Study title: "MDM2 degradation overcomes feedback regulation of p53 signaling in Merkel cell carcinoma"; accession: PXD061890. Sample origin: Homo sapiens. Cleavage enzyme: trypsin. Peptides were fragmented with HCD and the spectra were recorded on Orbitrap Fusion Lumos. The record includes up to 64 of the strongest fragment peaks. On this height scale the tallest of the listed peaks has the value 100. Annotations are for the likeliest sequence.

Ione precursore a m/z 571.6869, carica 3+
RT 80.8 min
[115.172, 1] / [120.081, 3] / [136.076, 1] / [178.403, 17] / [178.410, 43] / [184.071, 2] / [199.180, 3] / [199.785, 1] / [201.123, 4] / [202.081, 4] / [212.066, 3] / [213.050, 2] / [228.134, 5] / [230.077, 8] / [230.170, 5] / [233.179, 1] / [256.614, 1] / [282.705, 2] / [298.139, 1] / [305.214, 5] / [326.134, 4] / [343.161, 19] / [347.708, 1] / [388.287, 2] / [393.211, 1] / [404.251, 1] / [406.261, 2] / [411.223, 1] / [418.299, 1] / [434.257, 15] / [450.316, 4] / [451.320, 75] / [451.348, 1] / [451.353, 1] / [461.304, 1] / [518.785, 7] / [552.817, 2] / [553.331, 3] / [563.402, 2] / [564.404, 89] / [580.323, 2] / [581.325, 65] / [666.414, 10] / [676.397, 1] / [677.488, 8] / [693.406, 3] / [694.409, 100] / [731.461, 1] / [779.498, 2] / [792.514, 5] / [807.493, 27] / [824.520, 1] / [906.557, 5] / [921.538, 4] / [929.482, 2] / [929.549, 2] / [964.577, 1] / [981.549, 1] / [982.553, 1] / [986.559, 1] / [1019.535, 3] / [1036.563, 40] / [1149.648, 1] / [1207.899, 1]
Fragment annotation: {"694.409": "b3", "564.404": "y2", "451.320": "y1", "581.325": "b2", "1036.563": "b6", "807.493": "b4", "343.161": "int IND", "434.257": "b1", "666.414": "a3", "677.488": "y3", "230.077": "int ND", "792.514": "y4", "906.557": "y5", "228.134": "int IN", "305.214": "whole tag", "202.081": "int ND-CO", "921.538": "b5", "553.331": "a2", "1019.535": "b6-NH3", "120.081": "immonium F", "282.705": "y2++", "779.498": "a4", "406.261": "a1", "1149.648": "b7", "676.397": "b3-H2O"}
What it could be:
1) (+304.21)-EFIINDILK(+304.21) (0.99)
Elemental formula: C68[13C]14H135N13[15N]4O21 | Precursor error: +1.1 ppm | Explained intensity: 79% | Organism: Homo sapiens